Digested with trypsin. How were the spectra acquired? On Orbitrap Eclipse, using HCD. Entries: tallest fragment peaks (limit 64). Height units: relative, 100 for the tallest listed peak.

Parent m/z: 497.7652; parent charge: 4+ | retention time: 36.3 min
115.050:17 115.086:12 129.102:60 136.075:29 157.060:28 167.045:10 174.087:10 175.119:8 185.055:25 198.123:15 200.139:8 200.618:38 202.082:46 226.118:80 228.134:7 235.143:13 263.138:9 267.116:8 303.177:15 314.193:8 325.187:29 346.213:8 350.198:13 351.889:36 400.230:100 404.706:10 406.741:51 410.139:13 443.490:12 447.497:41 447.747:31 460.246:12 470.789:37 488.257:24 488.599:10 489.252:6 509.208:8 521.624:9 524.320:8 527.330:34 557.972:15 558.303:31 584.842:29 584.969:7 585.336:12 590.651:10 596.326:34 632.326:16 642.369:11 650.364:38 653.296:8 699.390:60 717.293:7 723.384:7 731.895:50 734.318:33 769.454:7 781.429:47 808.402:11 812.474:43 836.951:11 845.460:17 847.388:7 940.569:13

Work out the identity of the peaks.
y1 = 175.119, y3 = 303.177, y4 = 400.230, y4^2 = 200.618, y6 = 642.369, y7 = 699.390, y7^2 = 350.198, y8 = 812.474, y8^2 = 406.741, y9 = 940.569, y9^2 = 470.789, y9^3 = 314.193, y10^2 = 527.330, y10^3 = 351.889, y11^2 = 584.842, y12^2 = 650.364, y13^2 = 731.895, y14^2 = 781.429, y15^2 = 845.460, y16^3 = 596.326, y16^4 = 447.497, b2 = 202.082, y13-NH3^2 = 723.384, y15-NH3^2 = 836.951, b2-NH3 = 185.055, a2 = 174.087, internal-PQ-CO = 198.123, internal-QV-CO = 200.139, internal-PQ = 226.118, internal-QV = 228.134, internal-VY-CO = 235.143, internal-VY = 263.138, internal-PQV = 325.187, internal-YMD = 410.139, internal-MDIK = 488.257, internal-VYMD = 509.208, internal-PQVYMD = 734.318, immonium Y = 136.075, y16^4 M+1 = 447.747

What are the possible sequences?
SNPQVYMDIKIGNKPAGR
Est. probability: 99%